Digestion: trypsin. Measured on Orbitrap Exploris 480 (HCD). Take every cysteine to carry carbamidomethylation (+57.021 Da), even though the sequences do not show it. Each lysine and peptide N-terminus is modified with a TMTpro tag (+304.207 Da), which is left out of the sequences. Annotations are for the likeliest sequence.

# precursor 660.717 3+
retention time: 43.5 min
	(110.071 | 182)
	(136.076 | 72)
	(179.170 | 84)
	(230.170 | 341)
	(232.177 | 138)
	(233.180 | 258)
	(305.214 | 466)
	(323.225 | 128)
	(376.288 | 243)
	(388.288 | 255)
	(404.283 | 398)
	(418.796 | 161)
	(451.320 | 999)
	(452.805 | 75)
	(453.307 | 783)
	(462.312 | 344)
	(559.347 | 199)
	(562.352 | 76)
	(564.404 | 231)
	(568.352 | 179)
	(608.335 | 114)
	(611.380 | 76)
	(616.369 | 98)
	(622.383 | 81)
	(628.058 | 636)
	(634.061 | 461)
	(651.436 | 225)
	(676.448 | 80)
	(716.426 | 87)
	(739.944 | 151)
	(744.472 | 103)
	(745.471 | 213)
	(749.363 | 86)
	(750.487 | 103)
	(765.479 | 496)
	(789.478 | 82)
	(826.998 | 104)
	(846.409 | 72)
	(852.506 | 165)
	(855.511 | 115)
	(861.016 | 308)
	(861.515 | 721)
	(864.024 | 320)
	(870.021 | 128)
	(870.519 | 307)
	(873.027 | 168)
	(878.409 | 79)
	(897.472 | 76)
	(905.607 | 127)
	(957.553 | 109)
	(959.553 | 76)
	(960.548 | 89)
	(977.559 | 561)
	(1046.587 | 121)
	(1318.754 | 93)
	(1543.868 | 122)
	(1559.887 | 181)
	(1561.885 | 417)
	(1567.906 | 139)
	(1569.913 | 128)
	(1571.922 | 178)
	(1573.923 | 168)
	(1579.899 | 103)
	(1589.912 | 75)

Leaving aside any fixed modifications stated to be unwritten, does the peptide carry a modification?
Yes, it bears phosphorylation on S3.

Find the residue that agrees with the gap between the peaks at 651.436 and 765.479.
For a gap of 114.043, the match is asparagine (N), with residue mass 114.043.

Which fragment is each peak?
y1 +K	451.320
y2 +I	564.404
y3 +S	651.436
y4 +N	765.479
y6 +PD	977.559
b1 +V	404.283
b2²⁺ +K	418.796
b5²⁺ +S[Phospho]PD	608.335
y6-H2O	959.553
y7-H3PO4	1046.587
y8-H3PO4²⁺	739.944
b3-H3PO4	905.607
b3-H3PO4²⁺	453.307
b5-H3PO4²⁺	559.347
b6-H3PO4²⁺	616.369
b7-H3PO4	1318.754
b8-H3PO4²⁺	716.426
a1	376.288
precursor-H3PO4³⁺	628.058
whole tag	305.214

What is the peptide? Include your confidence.
VKS[Phospho]PDNSIK [confident]